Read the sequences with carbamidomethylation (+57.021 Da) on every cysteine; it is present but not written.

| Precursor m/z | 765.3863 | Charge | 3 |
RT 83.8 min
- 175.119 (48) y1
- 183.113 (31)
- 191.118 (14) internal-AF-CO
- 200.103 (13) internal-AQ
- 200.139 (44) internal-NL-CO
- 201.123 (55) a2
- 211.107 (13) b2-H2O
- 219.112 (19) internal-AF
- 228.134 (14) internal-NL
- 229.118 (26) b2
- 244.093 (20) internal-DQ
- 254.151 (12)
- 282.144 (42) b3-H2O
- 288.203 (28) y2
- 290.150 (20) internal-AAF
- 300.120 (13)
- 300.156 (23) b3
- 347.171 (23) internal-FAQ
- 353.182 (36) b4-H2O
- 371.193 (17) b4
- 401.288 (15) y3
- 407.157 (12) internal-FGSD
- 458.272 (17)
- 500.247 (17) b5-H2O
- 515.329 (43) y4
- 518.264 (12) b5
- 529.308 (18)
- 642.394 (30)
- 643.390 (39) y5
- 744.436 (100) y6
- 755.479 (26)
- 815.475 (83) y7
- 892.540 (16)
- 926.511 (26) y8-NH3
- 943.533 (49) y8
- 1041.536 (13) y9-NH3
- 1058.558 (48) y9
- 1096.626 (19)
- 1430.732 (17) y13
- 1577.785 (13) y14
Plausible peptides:
- EVAAFAQFGSDLDQATQNLLR, confident
Mods: none | Intensity explained: 84% | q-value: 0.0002 | From protein: ATP synthase subunit alpha (RRG08_020057, A0AAE1E8G9) | Residues: 443-463 | Protein's organism: Elysia crispata | Residues the ladder does not order: E1-V2, A6-Q7, G9-L12

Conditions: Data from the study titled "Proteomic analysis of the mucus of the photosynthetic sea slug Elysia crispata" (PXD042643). Organism: Elysia crispata. Mucus extracted in Tris/urea/SDS buffer, reduced, alkylated, acetone-precipitated; SDS-PAGE, in-gel trypsin digestion; nanoLC (EASY-Spray C18, 120 min gradient) on Q Exactive Orbitrap MS/MS. Sample conditions: material: mucus; time: adult. Digested with trypsin. The fragmentation method was HCD, and the measurements were made on Q Exactive.